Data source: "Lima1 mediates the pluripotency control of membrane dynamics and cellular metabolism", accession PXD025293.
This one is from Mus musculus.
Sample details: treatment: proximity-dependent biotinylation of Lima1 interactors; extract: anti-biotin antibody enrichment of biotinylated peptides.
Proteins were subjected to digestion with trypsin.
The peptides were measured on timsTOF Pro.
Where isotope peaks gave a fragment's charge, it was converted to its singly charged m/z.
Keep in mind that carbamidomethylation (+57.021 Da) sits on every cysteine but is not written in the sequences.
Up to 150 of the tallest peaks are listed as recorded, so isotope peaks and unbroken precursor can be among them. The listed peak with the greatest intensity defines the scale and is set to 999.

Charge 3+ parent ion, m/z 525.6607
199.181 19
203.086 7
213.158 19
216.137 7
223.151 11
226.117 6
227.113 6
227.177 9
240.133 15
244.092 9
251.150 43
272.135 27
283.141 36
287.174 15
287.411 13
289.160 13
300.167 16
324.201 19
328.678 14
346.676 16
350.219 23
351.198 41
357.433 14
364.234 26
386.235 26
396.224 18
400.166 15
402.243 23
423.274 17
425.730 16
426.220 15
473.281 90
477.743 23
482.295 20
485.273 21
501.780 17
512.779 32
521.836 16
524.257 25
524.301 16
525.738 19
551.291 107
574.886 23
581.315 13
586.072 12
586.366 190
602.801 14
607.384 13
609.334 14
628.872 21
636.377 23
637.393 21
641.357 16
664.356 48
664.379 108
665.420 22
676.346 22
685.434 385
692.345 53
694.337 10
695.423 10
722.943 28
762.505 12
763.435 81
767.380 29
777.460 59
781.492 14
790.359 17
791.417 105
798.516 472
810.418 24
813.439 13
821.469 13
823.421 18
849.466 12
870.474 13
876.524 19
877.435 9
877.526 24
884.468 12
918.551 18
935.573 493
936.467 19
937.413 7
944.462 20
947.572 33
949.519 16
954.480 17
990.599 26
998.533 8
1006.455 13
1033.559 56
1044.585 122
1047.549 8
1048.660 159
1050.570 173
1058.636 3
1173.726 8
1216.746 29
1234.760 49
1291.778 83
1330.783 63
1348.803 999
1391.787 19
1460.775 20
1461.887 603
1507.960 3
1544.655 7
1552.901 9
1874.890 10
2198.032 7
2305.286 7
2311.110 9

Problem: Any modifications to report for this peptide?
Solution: No modifications to list.

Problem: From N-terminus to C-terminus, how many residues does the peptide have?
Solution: The peptide has 16 residues.

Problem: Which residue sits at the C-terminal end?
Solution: G = glycine.

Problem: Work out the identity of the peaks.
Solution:
289.160  y3 +RGG
402.243  y4 +L
473.281  y5 +A
586.366  y6 +L
685.434  y7 +V
798.516  y8 +L
935.573  y9 +H
1048.660  y10 +L
1234.760  y12 +SV
1291.778  y13 +G
1348.803  y14 +G
1461.887  y15 +L
227.177  b2 +IL
777.460  b8
1173.726  b12
272.135  y3-NH3
781.492  y8-NH3
918.551  y9-NH3
1216.746  y12-H2O
637.393  y13-H2O++
1330.783  y14-H2O
199.181  a2
213.158  internal VL
251.150  internal LH
350.219  internal VLH
364.234  internal LHL

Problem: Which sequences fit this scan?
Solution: {"ILGGSVLHLVLALRGG": 0.99}

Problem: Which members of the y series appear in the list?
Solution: y3, y4, y5, y6, y7, y8, y9, y10, y12, y13, y14 and y15.